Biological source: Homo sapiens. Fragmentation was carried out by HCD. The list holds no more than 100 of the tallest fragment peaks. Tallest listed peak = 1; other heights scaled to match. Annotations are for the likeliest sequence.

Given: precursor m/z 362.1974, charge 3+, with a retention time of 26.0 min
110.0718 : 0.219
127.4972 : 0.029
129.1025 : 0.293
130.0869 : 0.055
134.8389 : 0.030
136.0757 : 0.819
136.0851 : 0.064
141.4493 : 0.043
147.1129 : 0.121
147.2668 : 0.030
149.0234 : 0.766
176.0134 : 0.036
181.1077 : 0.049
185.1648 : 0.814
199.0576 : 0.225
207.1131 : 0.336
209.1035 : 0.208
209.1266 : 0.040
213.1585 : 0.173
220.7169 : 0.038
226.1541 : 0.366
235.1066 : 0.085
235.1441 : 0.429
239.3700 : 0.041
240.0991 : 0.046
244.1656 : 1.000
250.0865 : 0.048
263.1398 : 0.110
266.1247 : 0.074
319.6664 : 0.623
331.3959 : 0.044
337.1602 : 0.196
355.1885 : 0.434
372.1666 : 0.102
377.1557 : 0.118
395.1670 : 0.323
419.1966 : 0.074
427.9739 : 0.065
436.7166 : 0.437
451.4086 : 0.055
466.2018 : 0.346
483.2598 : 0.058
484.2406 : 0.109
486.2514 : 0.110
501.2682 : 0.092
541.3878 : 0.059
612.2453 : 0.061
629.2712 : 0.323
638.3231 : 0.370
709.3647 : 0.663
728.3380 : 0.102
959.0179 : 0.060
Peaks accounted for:
y1+ 147.11
y2+ 244.17
y4+ 501.27
y5+ 638.32
y5++ 319.67
y6+ 709.36
y6++ 355.19
y7++ 436.72
y8++ 486.25
b2+ 213.16
y1-H2O+ 129.10
y1-NH3+ 130.09
y2-H2O+ 226.15
y4-H2O+ 483.26
y4-NH3+ 484.24
a2+ 185.16
internal-AH-CO 181.11
internal-YA-CO 207.11
internal-AH 209.10
internal-YA 235.11
internal-VY-CO 235.14
internal-VY 263.14
internal-HQ 266.12
internal-AHQ 337.16
internal-YAH 372.17
internal-HQE-H2O 377.16
internal-HQE 395.17
internal-AHQE 466.20
immonium H 110.07
immonium Y 136.08
Peptide matches:
1. IVYAHQEPK	almost certain
Modified residues: none; Monoisotopic mass: 1083.5713 Da; Precursor mass error: -0.9 ppm; Source protein: Ribosyldihydronicotinamide dehydrogenase [quinone] (NQO2, P16083); Protein positions: 8-16; Species: Homo sapiens; Precursor neutral mass: 1083.570 Da; Stretches of unproven order: Q6-E7